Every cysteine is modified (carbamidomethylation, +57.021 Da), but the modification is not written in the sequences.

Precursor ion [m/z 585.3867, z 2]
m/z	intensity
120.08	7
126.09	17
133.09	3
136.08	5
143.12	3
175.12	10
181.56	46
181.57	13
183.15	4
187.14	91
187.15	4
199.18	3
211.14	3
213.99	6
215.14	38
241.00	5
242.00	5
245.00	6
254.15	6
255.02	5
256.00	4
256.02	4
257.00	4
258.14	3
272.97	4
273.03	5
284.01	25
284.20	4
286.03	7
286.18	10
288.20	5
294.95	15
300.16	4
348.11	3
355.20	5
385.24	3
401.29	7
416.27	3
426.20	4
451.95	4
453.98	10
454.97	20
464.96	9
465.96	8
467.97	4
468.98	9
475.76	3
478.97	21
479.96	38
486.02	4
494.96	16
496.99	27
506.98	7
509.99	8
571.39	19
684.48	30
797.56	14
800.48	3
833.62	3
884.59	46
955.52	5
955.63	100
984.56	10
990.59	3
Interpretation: TLASLLK(ac)ILR
Reliability: 99%
Other contenders: n/a
Molecular formula: C54H100N14O14; Calculated mass: 1168.7543 Da; Matched intensity: 49%; Cleavages seen: 8 of 9; Protein: ATP-dependent DNA helicase II subunit 1 (YKU70, P32807); Position in protein: 400-409; Neutral mass: 1168.759 Da; Order not shown by the fragments: T1-L2
Peak annotations:
y8+	955.63
a2+	187.14
y7+	884.59
b2+	215.14
y5+	684.48
y4+	571.39
imm K(ac)-NH3	126.09
y6+	797.56
y1+	175.12
b3+	286.18
y3+	401.29
y2+	288.20
b4-H2O+	355.20
internal LK(ac)	284.20
b7++	385.24
imm K(ac)	143.12

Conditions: Taxon: Saccharomyces cerevisiae. The sample: material: cells; medium: medium lacking leucine and uracil. Digestion: trypsin. MS instrument: Orbitrap Eclipse | fragmentation: HCD.